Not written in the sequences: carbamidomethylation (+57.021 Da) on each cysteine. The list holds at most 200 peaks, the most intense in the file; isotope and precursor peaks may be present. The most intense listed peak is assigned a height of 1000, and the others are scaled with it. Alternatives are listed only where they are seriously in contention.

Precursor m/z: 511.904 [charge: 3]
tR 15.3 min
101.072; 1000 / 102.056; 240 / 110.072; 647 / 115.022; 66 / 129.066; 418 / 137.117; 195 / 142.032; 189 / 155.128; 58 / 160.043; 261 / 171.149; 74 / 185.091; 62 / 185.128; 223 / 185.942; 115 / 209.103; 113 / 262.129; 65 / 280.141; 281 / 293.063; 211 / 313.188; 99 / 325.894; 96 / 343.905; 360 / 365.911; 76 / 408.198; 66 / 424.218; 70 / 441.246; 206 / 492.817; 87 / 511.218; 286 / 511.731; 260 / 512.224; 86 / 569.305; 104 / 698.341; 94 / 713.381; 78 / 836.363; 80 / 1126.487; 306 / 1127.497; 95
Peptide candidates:
1. GAAAHPDSEEQQQR[+10.0083]	0.99
Calculated monoisotopic mass: 1532.6843 Da; Intensity explained: 61%; Bonds covered: 7 of 13; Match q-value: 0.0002; Source protein: Talin-1 (TLN1, Q9Y490); Location: 876-889
Assignments: 101.072 a2, 102.056 imm(E), 110.072 imm(H), 129.066 b2, 185.128 y1, 209.103 AH internal, 280.141 AAH internal, 313.188 y2, 408.198 b5, 424.218 y3-NH3, 441.246 y3, 569.305 y4, 698.341 y5, 836.363 b9, 1126.487 y9, 1127.497 y9+i

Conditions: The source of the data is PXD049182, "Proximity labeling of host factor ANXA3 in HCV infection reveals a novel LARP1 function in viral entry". The study looks for host proteins near annexin A3 (ANXA3) in hepatitis C virus-infected hepatoma cells, using BioID2 proximity labeling with SILAC quantification. ANXA3-BioID2 or BioID2-only cells, HCV-infected or uninfected, were biotin-labeled. Experimental condition: organism: Homo sapiens; hepatitis C virus; strain: Huh7.5; material: cell lysate streptavidin pull-down; extract: biotinylated proteins, streptavidin enrichment, in-gel trypsin digest. The protease here was trypsin. Acquired on Q Exactive with HCD.